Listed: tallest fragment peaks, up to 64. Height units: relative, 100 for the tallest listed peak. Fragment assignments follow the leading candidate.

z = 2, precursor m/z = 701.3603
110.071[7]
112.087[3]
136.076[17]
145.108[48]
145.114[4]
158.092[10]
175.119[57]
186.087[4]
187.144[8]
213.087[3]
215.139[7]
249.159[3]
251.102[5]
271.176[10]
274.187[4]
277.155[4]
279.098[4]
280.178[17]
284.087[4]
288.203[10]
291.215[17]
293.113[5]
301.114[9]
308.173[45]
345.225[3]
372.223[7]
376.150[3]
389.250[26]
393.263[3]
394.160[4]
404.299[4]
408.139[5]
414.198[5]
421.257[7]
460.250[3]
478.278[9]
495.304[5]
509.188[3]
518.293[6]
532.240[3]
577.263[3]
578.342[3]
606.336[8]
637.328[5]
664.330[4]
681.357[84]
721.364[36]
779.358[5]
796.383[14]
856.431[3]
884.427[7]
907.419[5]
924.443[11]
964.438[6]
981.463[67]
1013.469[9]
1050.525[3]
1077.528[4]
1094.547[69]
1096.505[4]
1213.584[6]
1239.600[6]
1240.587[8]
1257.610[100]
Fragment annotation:
175.119  y1 +R
288.203  y2 +L
389.250  y3 +T
518.293  y4 +E
681.357  y5 +Y
796.383  y6 +D
924.443  y7 +Q
981.463  y8 +G
1094.547  y9 +L
308.173  b1 +(+144.10)-Y
421.257  b2 +L
478.278  b3 +G
606.336  b4 +Q
721.364  b5 +D
884.427  b6 +Y
1013.469  b7 +E
158.092  y1-17
271.176  y2-17
372.223  y3-17
664.330  y5-17
779.358  y6-17
907.419  y7-17
964.438  y8-17
1077.528  y9-17
1096.505  b8-18
280.178  a1
393.263  a2
578.342  a4
856.431  a6
186.087  internal-GQ
187.144  internal-TL-28
215.139  internal-TL
251.102  internal-DY-28
279.098  internal-DY
293.113  internal-YE
301.114  internal-GQD
376.150  internal-YET-18
394.160  internal-YET
408.139  internal-DYE
414.198  internal-LGQD
509.188  internal-DYET
112.087  immonium R-17
136.076  immonium Y
145.108  intact tag
ID: (+144.10)-YLGQDYETLR [0.99]
Chemical formula: C60[13C]3H96N15[15N]O20 | Bond coverage: 9 of 9 | From protein: Calpain-1 catalytic subunit (Capn1, O35350)

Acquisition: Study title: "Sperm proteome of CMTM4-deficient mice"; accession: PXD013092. The sample originates from Mus musculus. The proteins were cleaved with trypsin. Recorded on Q Exactive.